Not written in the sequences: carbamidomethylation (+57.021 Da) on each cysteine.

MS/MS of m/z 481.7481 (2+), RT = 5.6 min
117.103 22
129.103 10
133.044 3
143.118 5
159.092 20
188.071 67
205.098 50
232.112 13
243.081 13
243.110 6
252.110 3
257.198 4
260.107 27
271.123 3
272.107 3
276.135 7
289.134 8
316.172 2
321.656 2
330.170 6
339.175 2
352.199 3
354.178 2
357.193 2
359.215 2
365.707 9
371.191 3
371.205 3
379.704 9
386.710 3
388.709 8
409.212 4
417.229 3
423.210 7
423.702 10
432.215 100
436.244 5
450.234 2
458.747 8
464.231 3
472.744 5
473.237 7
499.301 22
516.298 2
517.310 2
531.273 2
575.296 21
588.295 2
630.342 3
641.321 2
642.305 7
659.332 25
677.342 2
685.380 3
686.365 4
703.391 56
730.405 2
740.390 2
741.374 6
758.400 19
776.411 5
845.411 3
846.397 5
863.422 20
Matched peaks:
m/z 432.215: y7++
m/z 703.391: y6
m/z 205.098: y1
m/z 260.107: b2
m/z 575.296: y5
m/z 863.422: y7
m/z 159.092: Imm-W
m/z 758.400: b7
m/z 232.112: a2
m/z 423.702: y7-NH3++
m/z 379.704: b7++
m/z 289.134: int CK
m/z 473.237: p-NH3++
m/z 276.135: y2
m/z 243.110: int NGA
m/z 741.374: b7-NH3
m/z 472.744: p-H2O++
m/z 846.397: y7-NH3
m/z 686.365: y6-NH3
m/z 257.198: int KK
m/z 133.044: Imm-C(cam)
m/z 352.199: y6++
m/z 417.229: int CKK
m/z 630.342: b5
m/z 371.191: b7-NH3++
m/z 371.205: int KNGA
m/z 516.298: b4
m/z 740.390: b7-H2O
m/z 531.273: int CKKN
m/z 730.405: a7
Likeliest peptide: VCKKNGAW (prob. 0.99)
PTMs: only the fixed ones | Molecular formula: C42H67N13O11S | Explained intensity: 61% | Taxon: Bos taurus | Precursor neutral mass: 961.482 Da | Order not fixed by the main ion series: none

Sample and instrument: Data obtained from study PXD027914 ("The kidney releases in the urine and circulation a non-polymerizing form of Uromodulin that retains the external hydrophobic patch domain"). The analysed material came from Homo sapiens. Experimental condition: method: Orbitrap Fusion Lumos, chymotrypsin digest, EThcD. enzyme=chymotrypsin. Precursor fragmentation: HCD.